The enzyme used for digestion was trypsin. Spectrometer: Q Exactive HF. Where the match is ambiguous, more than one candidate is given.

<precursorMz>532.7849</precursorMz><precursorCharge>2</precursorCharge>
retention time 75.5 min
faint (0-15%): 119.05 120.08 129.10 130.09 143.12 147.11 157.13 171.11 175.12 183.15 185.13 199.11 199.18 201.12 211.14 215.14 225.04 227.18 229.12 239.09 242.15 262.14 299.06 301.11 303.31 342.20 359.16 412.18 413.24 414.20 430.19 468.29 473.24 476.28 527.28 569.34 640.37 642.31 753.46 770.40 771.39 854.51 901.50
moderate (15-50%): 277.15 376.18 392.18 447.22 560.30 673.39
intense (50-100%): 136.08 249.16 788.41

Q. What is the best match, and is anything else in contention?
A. YLDLIANDK
Conf.: almost certain
Other contenders: none found

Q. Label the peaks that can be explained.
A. imm(Y) = 136.08, a2 = 249.16, y7 = 788.41, y4 = 447.22, b3 = 392.18, y5 = 560.30, y3 = 376.18, b2 = 277.15, y6 = 673.39, internal-LDL = 342.20, internal-LD = 229.12, y8 = 901.50, y2 = 262.14, y3-NH3 = 359.16, y1-H2O = 129.10, y1 = 147.11, internal-LD-CO = 201.12, internal-DLIA = 413.24, y4-NH3 = 430.19, internal-IAND = 414.20, internal-AND = 301.11, internal-IA = 185.13, y7-NH3 = 771.39, internal-IA-CO = 157.13, y1-NH3 = 130.09, internal-LI = 227.18, y7-H2O = 770.40, internal-LI-CO = 199.18

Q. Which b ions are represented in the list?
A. b2 and b3.

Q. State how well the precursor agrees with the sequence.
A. Error +0.3 ppm vs. calculated m/z 532.7848.